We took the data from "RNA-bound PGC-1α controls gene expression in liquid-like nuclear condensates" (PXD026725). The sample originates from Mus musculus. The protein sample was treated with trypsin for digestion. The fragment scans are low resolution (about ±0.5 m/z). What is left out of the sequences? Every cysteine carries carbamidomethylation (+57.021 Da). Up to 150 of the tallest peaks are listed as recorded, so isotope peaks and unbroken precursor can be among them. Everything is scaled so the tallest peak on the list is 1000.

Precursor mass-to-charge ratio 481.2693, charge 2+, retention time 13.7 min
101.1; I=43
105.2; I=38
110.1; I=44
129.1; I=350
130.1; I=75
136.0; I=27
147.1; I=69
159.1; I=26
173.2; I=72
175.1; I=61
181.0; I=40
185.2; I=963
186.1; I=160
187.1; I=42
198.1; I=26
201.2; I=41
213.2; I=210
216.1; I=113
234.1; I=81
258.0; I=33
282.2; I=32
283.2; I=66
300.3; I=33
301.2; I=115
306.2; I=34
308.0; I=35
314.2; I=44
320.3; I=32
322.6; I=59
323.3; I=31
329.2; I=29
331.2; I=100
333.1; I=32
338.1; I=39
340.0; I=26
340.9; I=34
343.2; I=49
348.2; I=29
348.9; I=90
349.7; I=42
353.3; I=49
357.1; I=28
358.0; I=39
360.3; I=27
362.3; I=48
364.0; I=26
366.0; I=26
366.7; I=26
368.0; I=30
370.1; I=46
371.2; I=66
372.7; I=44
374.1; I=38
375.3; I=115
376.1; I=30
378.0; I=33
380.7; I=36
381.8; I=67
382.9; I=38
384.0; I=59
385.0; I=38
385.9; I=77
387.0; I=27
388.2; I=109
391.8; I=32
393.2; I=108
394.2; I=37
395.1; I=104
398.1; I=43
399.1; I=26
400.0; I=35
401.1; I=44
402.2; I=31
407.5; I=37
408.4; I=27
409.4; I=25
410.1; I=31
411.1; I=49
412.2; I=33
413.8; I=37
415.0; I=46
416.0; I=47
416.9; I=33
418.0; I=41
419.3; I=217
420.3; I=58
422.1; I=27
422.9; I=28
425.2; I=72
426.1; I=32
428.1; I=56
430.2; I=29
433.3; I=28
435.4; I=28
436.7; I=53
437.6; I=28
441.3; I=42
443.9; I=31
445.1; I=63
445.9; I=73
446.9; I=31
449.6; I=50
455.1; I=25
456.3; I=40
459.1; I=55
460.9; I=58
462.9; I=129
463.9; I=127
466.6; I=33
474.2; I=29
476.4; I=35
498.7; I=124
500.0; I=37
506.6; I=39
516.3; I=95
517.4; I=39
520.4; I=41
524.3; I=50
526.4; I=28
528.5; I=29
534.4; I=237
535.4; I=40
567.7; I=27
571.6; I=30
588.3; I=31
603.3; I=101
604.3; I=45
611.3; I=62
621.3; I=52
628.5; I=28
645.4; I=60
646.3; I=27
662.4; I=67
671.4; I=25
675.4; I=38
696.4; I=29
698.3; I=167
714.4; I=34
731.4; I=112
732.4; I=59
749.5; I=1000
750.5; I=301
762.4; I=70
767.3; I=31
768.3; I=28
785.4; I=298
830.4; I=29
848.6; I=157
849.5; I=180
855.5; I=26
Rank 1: LVSQDGKSK [confident]
Modifications: none | Elemental formula: C40H72N12O15 | Error: +0.0 ppm | From protein: Nucleolin (Ncl, P09405) | Taxon: Mus musculus | Neutral mass: 960.524 Da | Order not shown by the fragments: none
Marked peaks:
129.1  y1-18
147.1  y1
185.2  a2
213.2  b2
216.1  y2-18
234.1  y2
300.3  b3
362.3  y3
375.3  y7^2
419.3  y4
420.3  y4+i
516.3  y5-18
534.4  y5
535.4  y5+i
731.4  y7-18
749.5  y7
750.5  y7+i
848.6  y8